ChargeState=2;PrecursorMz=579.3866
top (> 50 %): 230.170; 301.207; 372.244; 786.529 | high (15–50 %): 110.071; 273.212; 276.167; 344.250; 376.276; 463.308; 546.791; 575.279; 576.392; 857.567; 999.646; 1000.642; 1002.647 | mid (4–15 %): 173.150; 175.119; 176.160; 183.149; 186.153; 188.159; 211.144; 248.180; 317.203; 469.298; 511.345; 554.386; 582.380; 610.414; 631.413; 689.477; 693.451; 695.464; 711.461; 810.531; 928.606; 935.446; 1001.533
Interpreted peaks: 230.170: intact tag, 301.207: b1+, 372.244: b2+, 786.529: y5+, 376.276: y1+, 576.392: y3+, 463.308: y2+, 344.250: a2+, 273.212: a1+, 857.567: y6+, 582.380: b4+, 695.464: b5+, 183.149: internal-PI-CO, 469.298: b3+, 689.477: y4+, 211.144: internal-PI, 554.386: a4+
Possible identities:
1. [TMT6plex]-AAPILSK[TMT6plex]: 99%
Monoisotopic mass: 1156.7585 Da
Precursor error: +0.1 ppm
Share of listed intensity explained: 63%
Backbone bonds with an ion: 6 of 6
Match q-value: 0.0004
Order not fixed by the main ion series: none

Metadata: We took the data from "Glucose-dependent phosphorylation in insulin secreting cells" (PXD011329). The origin of the sample is Rattus norvegicus. The protease used was trypsin. MS/MS acquired on LTQ Orbitrap Elite.